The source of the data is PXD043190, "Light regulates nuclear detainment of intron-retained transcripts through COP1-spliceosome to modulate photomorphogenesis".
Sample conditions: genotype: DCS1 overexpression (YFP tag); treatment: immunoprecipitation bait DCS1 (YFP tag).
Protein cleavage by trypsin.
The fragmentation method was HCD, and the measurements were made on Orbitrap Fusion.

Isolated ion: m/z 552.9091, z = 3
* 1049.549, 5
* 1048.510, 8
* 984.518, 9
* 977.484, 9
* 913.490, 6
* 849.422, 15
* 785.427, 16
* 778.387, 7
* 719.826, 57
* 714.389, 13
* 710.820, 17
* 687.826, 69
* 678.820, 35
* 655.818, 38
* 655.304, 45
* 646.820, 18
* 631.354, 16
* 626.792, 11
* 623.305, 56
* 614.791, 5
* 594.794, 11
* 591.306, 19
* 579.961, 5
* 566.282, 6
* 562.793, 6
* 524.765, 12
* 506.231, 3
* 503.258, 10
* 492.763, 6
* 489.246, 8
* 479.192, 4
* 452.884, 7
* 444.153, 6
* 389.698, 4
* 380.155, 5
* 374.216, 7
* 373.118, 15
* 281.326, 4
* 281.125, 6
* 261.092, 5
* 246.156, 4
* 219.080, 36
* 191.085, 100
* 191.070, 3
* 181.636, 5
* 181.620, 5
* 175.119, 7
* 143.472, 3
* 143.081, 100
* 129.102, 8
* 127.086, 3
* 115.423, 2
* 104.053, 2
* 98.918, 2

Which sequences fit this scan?
* SMEGGM(ox)AQAM(ox)KEQAR [99%]

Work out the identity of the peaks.
104.05 (imm M); 175.12 (y1); 191.09 (a2); 219.08 (b2); 246.16 (y2); 261.09 (int. ME); 374.22 (y3); 389.70 (y6^2); 444.15 (b5-H2O); 489.25 (y8^2); 492.76 (y9-CH4SO^2); 503.26 (y4); 524.77 (y9^2); 594.79 (y11-CH4SO^2); 623.31 (y12-CH4SO^2); 626.79 (y11^2); 631.35 (y5); 655.30 (y12^2); 687.83 (y13-CH4SO^2); 710.82 (y13-H2O^2); 714.39 (y6-CH4SO); 719.83 (y13^2); 778.39 (y6); 785.43 (y7-CH4SO); 849.42 (y7); 913.49 (y8-CH4SO); 977.48 (y8); 984.52 (y9-CH4SO)

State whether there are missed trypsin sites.
The number of missed sites is 1: after K11.

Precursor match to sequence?
From the calculated m/z, 552.9095, an error of -0.7 ppm follows.